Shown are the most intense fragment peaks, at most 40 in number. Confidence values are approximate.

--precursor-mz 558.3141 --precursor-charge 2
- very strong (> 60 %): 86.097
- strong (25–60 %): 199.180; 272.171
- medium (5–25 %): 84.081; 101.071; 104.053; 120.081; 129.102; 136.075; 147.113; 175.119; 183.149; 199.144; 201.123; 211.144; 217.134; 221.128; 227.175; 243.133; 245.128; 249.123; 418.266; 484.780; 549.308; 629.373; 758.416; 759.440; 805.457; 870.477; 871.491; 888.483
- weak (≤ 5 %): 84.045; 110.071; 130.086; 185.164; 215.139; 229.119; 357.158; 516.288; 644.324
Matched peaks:
175.12 → y1 +R
516.29 → y4 +NLN
629.37 → y5 +L
758.42 → y6 +E
871.49 → y7 +L
484.78 → y8 2+ +P
245.13 → b2 +FP
217.13 → a2
549.31 → parent-H2O 2+
84.05 → imm. E-H2O
86.10 → imm. L/I
120.08 → imm. F
Putative peptide: FPLELNLNR
Reliability: 99%
Other contenders: none
Modified residues: none; Formula: C51H82N14O14; Bonds covered: 6 of 8; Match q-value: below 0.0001; Precursor neutral mass: 1114.614 Da; Residues whose order the peaks leave open: N6-N8

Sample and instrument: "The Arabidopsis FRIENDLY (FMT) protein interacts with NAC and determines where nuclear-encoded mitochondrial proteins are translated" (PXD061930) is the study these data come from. The sample under study is from Arabidopsis thaliana. Conditions of this sample: material: seedlings; time: 8 days growth, 6 h biotin labelling; medium: liquid medium; extract: streptavidin-purified biotinylated proteins, on-bead trypsin digest. Proteins were cut into peptides with trypsin. What were the spectra measured on? Q Exactive Plus.